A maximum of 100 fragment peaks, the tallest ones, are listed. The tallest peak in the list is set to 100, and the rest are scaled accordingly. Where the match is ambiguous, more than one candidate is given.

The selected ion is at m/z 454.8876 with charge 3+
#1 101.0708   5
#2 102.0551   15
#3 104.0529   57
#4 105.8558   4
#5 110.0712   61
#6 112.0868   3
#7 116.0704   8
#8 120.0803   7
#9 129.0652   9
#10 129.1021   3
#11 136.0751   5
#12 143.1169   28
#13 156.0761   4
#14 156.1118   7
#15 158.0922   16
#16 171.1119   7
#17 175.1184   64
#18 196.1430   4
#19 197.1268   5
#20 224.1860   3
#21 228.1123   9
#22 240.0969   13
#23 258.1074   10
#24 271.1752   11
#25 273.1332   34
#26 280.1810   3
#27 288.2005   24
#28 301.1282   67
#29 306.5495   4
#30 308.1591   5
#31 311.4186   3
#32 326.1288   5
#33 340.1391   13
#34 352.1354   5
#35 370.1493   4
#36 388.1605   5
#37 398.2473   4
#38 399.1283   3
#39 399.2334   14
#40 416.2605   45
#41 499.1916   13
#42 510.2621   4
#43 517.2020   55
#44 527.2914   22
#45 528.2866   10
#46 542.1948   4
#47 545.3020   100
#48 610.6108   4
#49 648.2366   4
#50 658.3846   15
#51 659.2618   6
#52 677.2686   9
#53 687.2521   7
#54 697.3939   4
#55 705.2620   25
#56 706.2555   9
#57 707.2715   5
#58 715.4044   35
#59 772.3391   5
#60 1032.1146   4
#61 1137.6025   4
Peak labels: 175.1184: y1; 288.2005: y2; 416.2605: y3; 545.3020: y4; 658.3846: y5; 715.4044: y6; 301.1282: b2; 388.1605: b3; 517.2020: b4; 648.2366: b5; 705.2620: b6; 158.0922: y1-NH3; 271.1752: y2-NH3; 398.2473: y3-H2O; 399.2334: y3-NH3; 527.2914: y4-H2O; 697.3939: y6-H2O; 370.1493: b3-H2O; 499.1916: b4-H2O; 687.2521: b6-H2O; 273.1332: a2; 677.2686: a6; 143.1169: GL-CO internal; 171.1119: GL internal; 240.0969: EQ-H2O internal; 258.1074: EQ internal; 101.0708: immonium Q; 102.0551: immonium E; 104.0529: immonium M; 110.0712: immonium H; 112.0868: immonium R-NH3; 136.0751: immonium Y
Assignment: HYSEMGLEQLR
Probability: 99%
Precursor mass error: +0.9 ppm | Order not shown by the fragments: H1-Y2

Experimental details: The protease used was trypsin. Spectra were recorded on Q Exactive using HCD fragmentation.